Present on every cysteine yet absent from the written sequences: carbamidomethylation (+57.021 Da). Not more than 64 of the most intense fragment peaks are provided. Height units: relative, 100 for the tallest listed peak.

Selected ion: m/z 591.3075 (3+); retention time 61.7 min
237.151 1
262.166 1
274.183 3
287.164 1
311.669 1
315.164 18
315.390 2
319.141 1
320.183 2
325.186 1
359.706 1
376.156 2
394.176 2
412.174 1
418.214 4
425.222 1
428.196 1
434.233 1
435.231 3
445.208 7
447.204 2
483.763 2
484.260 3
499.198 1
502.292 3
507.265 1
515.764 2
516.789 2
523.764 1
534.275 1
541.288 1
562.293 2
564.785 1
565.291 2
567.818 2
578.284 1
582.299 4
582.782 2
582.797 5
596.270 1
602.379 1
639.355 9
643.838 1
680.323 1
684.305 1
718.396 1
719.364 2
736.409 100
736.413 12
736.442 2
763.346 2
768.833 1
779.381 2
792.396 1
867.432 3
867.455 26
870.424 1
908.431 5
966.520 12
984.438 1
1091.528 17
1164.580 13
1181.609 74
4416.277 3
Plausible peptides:
#1 GYLEKIYVDEGQMVK [moderate]
Annotation:
237.151 1 unassigned
262.166 1 unassigned
274.183 3 unassigned
287.164 1 unassigned
311.669 1 unassigned
315.164 18 unassigned
315.390 2 unassigned
319.141 1 unassigned
320.183 2 unassigned
325.186 1 unassigned
359.706 1 unassigned
376.156 2 unassigned
394.176 2 unassigned
412.174 1 unassigned
418.214 4 unassigned
425.222 1 b7-H2O++
428.196 1 unassigned
434.233 1 b7++
435.231 3 unassigned
445.208 7 b4-H2O
447.204 2 unassigned
483.763 2 b8++
484.260 3 unassigned
499.198 1 unassigned
502.292 3 unassigned
507.265 1 unassigned
515.764 2 unassigned
516.789 2 unassigned
523.764 1 unassigned
534.275 1 unassigned
541.288 1 b9++
562.293 2 y5
564.785 1 unassigned
565.291 2 unassigned
567.818 2 unassigned
578.284 1 unassigned
582.299 4 y10-H2O++
582.782 2 y10-NH3++
582.797 5 unassigned
596.270 1 unassigned
602.379 1 unassigned
639.355 9 unassigned
643.838 1 unassigned
680.323 1 unassigned
684.305 1 unassigned
718.396 1 unassigned
719.364 2 unassigned
736.409 100 unassigned
736.413 12 unassigned
736.442 2 unassigned
763.346 2 unassigned
768.833 1 unassigned
779.381 2 unassigned
792.396 1 unassigned
867.432 3 unassigned
867.455 26 b7
870.424 1 unassigned
908.431 5 unassigned
966.520 12 b8
984.438 1 unassigned
1091.528 17 unassigned
1164.580 13 y10-NH3
1181.609 74 y10
4416.277 3 unassigned

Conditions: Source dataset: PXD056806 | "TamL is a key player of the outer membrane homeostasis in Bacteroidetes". The sample is from Flavobacterium johnsoniae. For digestion, trypsin was used. Spectra from timsTOF Pro.